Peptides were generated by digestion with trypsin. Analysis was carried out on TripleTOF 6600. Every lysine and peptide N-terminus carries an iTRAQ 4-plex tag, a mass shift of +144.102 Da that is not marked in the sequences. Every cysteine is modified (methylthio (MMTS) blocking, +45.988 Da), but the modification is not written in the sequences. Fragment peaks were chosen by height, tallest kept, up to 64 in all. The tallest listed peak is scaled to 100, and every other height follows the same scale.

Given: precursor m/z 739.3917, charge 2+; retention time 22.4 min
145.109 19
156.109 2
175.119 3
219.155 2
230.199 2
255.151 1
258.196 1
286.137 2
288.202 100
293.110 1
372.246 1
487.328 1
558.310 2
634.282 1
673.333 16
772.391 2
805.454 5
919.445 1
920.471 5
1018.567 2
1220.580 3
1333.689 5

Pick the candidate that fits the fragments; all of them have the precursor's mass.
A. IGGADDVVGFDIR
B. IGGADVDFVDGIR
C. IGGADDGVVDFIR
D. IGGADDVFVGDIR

D = IGGADDVFVGDIR. b and y ions matched in the spectrum: 10 for A, 10 for B, 9 for C and 12 for D.

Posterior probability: 0.99
Marked peaks: 145.109 -> intact tag; 175.119 -> y1; 230.199 -> a1; 258.196 -> b1; 286.137 -> GDI internal; 288.202 -> y2; 372.246 -> b3; 558.310 -> b5; 673.333 -> b6; 772.391 -> b7; 805.454 -> y7; 919.445 -> b8; 920.471 -> y8; 1018.567 -> b9; 1220.580 -> y12